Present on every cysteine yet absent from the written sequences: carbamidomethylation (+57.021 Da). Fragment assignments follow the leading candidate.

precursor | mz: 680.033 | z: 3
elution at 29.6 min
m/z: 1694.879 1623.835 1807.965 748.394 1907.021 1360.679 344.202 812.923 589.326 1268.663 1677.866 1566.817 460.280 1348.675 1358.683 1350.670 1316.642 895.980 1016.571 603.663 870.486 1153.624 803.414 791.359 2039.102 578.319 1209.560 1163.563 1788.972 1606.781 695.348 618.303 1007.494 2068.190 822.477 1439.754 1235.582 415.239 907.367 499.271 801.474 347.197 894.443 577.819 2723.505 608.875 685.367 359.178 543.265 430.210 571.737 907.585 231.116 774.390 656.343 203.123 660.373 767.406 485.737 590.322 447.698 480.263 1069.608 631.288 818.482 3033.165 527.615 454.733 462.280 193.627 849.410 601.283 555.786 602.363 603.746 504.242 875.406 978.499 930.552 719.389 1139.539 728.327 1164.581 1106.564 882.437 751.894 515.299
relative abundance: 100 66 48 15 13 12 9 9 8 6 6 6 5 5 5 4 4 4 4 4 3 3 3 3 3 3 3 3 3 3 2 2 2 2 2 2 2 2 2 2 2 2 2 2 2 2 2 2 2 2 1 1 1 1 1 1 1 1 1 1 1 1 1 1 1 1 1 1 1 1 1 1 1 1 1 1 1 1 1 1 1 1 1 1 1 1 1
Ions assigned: y_17 (1694.88), y_16 (1623.84), y_18 (1807.97), y_14²⁺ (748.39), y_19 (1907.02), b_3 (344.20), y_5 (589.33), y_11 (1268.66), y_17-NH3 (1677.87), y_15 (1566.82), y_4 (460.28), b_14 (1350.67), y_18-NH3²⁺ (895.98), y_9 (1016.57), y_10 (1153.62), y_16-H2O²⁺ (803.41), b_4 (415.24), y_7 (801.47), y_3 (347.20), b_2 (231.12), a_2 (203.12)
Best match: MVIAGAGAVDHSQLVELAQ(+0.98)K (95%)
Modifications: deamidation on Q19; Chemical formula: C88H148N24O29S; Cleavages seen: 14 of 19; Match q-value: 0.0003; Protein: mitochondrial processing peptidase (AM587_10010230, W2LCI8); Location: 217-236; Neutral mass: 2037.077 Da

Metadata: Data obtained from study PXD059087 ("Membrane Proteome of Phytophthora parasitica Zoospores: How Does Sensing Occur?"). The material is from Phytophthora nicotianae. Recorded for this sample: material: zoospore flagella membrane fraction; time: zoospore stage; medium: V8 liquid medium, then 2% water agar for 7 days, zoospores released in water; extract: membrane-enriched (Mem-PER), SDS-PAGE gel band in-gel tryptic digest. Protease: trypsin. The measurements were made on timsTOF Pro.